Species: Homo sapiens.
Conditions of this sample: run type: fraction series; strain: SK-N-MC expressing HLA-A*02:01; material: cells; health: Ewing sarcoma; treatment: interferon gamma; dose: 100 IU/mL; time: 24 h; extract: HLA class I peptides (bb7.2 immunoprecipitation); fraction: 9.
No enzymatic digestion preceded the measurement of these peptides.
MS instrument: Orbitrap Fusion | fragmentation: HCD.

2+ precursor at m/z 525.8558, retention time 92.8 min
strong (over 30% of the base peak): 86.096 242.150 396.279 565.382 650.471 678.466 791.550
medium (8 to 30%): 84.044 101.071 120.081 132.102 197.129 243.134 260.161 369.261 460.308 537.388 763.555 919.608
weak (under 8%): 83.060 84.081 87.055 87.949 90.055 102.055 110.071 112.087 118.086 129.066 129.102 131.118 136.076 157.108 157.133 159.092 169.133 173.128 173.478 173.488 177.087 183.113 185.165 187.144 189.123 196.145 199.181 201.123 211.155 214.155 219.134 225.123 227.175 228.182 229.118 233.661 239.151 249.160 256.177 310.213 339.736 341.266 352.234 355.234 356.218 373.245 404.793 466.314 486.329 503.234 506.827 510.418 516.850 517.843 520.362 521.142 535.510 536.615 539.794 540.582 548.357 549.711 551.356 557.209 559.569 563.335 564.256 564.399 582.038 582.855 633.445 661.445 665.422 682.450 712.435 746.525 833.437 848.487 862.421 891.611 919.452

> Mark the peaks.
b6 (678.466); imm L/I (86.096); b7 (791.550); b5 (565.382); y2-H2O (242.150); b7^2 (396.279); a6 (650.471); y2 (260.161); a7 (763.555); a5 (537.388); b3 (369.261); y2-NH3 (243.134); y1 (132.102); imm Q (101.071); b8^2 (460.308); imm Q-NH3 (84.044); b8 (919.608); PV internal (197.129); y6 (682.450); y3 (373.245); b6^2 (339.736); LL-CO internal (199.181); LL internal (227.175); y3-NH3 (356.218); precursor-H2O^2 (516.850); a3 (341.266); VIP internal (310.213); b2-NH3 (239.151); PV-CO internal (169.133); y3-H2O (355.234); y4 (486.329); b2 (256.177); PVLLQ internal (551.356); b5-NH3 (548.357); b3-NH3 (352.234); a8 (891.611); a2 (228.182); imm R-NH3 (112.087); b4^2 (233.661); b6-NH3 (661.445); b4 (466.314); y6-NH3 (665.422)

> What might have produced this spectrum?
RVIPVLLQL
ID confidence: near certain

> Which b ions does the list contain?
b2, b3, b4, b5, b6, b7 and b8.

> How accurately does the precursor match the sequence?
Calc. m/z 525.8553, error +0.9 ppm.

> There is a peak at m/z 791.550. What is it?
The m/z 791.550 peak is b7, meaning the first 7 residues (RVIPVLL), charge 1+.

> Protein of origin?
Protein-associating with the carboxyl-terminal domain of ezrin (SCYL3, Q8IZE3), residues 337 to 345.